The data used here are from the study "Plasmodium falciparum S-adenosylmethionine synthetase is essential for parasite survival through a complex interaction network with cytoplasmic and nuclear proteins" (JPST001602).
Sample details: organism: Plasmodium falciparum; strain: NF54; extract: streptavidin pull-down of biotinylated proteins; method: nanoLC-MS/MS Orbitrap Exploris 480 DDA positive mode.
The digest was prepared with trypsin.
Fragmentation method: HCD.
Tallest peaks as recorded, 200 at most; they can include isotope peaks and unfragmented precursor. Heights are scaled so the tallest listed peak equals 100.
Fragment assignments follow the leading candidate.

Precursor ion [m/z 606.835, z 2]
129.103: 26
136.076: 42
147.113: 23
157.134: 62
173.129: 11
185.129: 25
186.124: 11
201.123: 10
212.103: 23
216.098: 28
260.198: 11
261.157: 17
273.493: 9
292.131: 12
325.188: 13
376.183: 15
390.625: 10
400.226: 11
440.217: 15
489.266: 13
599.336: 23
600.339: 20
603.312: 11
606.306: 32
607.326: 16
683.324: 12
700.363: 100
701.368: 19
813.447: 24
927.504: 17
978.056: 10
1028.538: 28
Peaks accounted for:
  129.10 y1-H2O
  147.11 y1
  157.13 a2
  185.13 b2
  212.10 internal PN
  216.10 internal TN
  261.16 y2
  325.19 internal NLP
  376.18 y3
  440.22 internal PNLD
  489.27 y4
  603.31 y5
  700.36 y6
  701.37 y6 iso1
  813.45 y7
  1028.54 y9
Ranked matches:
  ALTNLPNLDNK | high, 99%
Modified residues: none
Formula: C52H89N15O18
Calculated monoisotopic mass: 1211.6510 Da
Matched intensity: 63%
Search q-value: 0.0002
Cleavage: one end was not made by the enzyme
Residues whose order the peaks leave open: A1-L2, T3-N4